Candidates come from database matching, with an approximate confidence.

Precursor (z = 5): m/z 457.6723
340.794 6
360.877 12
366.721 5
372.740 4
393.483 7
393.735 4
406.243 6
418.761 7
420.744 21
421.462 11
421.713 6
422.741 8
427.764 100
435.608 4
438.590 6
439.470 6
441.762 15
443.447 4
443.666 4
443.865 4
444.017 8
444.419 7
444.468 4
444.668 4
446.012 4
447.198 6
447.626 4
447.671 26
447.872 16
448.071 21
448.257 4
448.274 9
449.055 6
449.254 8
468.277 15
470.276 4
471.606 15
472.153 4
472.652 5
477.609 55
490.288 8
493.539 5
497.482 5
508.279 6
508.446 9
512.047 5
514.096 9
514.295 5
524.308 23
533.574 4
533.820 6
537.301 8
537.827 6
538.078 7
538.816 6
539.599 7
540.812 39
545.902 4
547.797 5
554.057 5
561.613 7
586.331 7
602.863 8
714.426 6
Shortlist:
1) SARLSAKPAPPKPEPRPKKASA | 90%
Elemental formula: C101H174N32O28
Theoretical neutral mass: 2283.3175 Da
Precursor mass error: +3.3 ppm
Explained intensity: 47%
Cleavages seen: 8 of 21
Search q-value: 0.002
Protein's organism: Homo sapiens
Peak annotations:
mz,ion
360.877,y10^3
406.243,b8^2
418.761,y8-H2O^2
427.764,y8^2
441.762,b9^2
468.277,y13^3
477.609,b14^3
490.288,b10^2
524.308,y15^3
538.816,b11^2
540.812,y10^2
586.331,b6
602.863,b12^2
714.426,b7

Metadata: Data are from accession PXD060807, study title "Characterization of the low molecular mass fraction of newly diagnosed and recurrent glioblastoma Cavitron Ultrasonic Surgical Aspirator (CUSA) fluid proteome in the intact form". The sample material stems from Homo sapiens. Conditions of this sample: material: CUSA fluid from 5-ALA positive periphery; clinical group: newly diagnosed glioblastoma; extract: <10 kDa filtrate, intact peptides (FASP); pooling: pooled across patients. The peptides were analyzed without enzymatic digestion. MS/MS acquired on LTQ Orbitrap Elite.